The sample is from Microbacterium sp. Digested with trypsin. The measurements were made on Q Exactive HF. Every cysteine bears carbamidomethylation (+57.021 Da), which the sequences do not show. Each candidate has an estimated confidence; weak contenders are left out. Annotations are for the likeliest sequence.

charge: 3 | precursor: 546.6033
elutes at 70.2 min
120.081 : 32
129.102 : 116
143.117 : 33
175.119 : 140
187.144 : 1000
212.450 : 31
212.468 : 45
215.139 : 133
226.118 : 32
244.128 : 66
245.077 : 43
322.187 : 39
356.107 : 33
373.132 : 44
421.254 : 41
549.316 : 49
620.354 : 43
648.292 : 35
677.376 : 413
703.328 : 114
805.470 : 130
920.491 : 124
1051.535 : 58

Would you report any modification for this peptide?
Nope.

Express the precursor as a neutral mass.
1636.788 Da, calculated as (m/z − 1.00728) × 3.

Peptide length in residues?
14 residues.

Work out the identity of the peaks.
120.081 (imm F) | 175.119 (y1) | 187.144 (a2) | 215.139 (b2) | 244.128 (internal DK) | 245.077 (internal DE) | 322.187 (y2) | 421.254 (y3) | 549.316 (y4) | 620.354 (y5) | 677.376 (y6) | 703.328 (y12-H2O²⁺) | 805.470 (y7) | 920.491 (y8) | 1051.535 (y9)

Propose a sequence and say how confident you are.
TLQDEMDKGAQVFR 99%

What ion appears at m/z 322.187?
The annotation at m/z 322.187 is y2, which stands for the last 2 residues (FR), charge 1+.

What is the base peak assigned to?
It is a2 at m/z 187.144: the first 2 residues (TL), charge 1+, minus CO.